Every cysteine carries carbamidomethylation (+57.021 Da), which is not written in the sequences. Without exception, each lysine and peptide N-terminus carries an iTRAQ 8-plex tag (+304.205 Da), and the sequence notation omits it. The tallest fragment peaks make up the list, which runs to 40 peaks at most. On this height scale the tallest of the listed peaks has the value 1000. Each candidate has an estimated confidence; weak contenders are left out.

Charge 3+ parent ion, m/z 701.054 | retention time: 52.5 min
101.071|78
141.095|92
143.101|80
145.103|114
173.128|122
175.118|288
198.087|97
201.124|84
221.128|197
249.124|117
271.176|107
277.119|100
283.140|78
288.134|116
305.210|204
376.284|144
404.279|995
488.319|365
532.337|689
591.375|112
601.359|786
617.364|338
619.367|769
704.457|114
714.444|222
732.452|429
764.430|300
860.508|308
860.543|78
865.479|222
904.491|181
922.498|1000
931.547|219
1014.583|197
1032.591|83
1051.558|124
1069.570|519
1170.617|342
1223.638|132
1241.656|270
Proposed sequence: VQSLQATFGTFESLLR - confident
Bonds covered: 13 of 15
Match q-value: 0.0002
Source protein: Cytoskeleton-associated protein 4 (Ckap4, Q8BMK4)
Location: 141-156
Neutral mass: 2100.140 Da
Residues the ladder does not order: S13-L15
Annotation:
922.498  y8+
404.279  b1+
601.359  b3-H2O+
619.367  b3+
532.337  b2+
1069.570  y9+
732.452  b4+
488.319  y4+
1170.617  y10+
617.364  y5+
860.508  b5+
764.430  y6+
175.118  y1+
1241.656  y11+
865.479  y7+
714.444  b4-H2O+
931.547  b6+
305.210  cleaved tag
1014.583  b7-H2O+
221.128  int TF-CO
904.491  y8-H2O+
376.284  a1+
1223.638  y11-H2O+
1051.558  y9-H2O+
173.128  int SL-CO
249.124  int TF
704.457  a4+
591.375  a3+
271.176  y2-NH3+
277.119  int FE
201.124  int SL
1032.591  b7+
101.071  imm. Q

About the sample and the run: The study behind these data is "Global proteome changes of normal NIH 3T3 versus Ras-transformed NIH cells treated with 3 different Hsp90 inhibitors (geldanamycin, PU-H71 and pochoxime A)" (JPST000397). The sample comes from Mus musculus. Sample conditions: material: cultured fibroblast cells; time: 24 h treatment; medium: DMEM with 10% fetal bovine serum; mixed in run: normal NIH-3T3 and Ras-transformed NIH-3T3 cells treated with vehicle (DMSO), geldanamycin, PU-H71 or pochoxime A. Proteolysis was carried out with trypsin. MS/MS acquired on TripleTOF 5600.